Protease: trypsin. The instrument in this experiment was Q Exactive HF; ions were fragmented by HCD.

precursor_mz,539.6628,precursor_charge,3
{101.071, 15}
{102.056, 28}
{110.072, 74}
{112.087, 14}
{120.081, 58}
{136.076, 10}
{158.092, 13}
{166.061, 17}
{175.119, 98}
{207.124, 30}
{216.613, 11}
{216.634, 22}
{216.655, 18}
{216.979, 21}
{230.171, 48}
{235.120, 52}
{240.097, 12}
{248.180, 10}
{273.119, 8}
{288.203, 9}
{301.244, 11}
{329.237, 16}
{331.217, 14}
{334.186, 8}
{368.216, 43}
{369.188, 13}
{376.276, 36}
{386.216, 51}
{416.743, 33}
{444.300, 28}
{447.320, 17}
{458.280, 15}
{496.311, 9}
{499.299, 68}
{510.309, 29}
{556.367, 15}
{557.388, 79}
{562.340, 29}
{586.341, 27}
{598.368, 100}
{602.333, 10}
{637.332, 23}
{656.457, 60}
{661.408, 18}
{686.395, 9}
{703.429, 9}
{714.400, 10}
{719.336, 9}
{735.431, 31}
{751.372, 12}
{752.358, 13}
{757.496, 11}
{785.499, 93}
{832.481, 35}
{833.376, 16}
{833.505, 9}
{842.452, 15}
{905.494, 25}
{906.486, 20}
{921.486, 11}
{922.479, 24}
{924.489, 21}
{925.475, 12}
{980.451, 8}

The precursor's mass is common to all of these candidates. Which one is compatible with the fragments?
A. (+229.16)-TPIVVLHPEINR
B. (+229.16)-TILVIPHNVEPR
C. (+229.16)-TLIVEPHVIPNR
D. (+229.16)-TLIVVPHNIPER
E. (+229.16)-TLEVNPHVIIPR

Candidate C.

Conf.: 0.99
Labelled peaks:
y1: 175.119
y3: 386.216
y4: 499.299
y5: 598.368
y6: 735.431
y6 2+: 368.216
y7: 832.481
y7 2+: 416.743
b1: 331.217
b2: 444.300
b3: 557.388
b4: 656.457
b5: 785.499
b7 2+: 510.309
y1-NH3: 158.092
y3-NH3: 369.188
int. PH-CO: 207.124
int. PH: 235.120
int. PHV: 334.186
E immonium: 102.056
H immonium: 110.072
R-NH3 immonium: 112.087
tag ion: 230.171
Likely interfering peptide: (+229.16)-VNLFSDR, charge 2, m/z 540.31; its peaks: b3 556.367, y5 637.332, y6 751.372, b6 905.494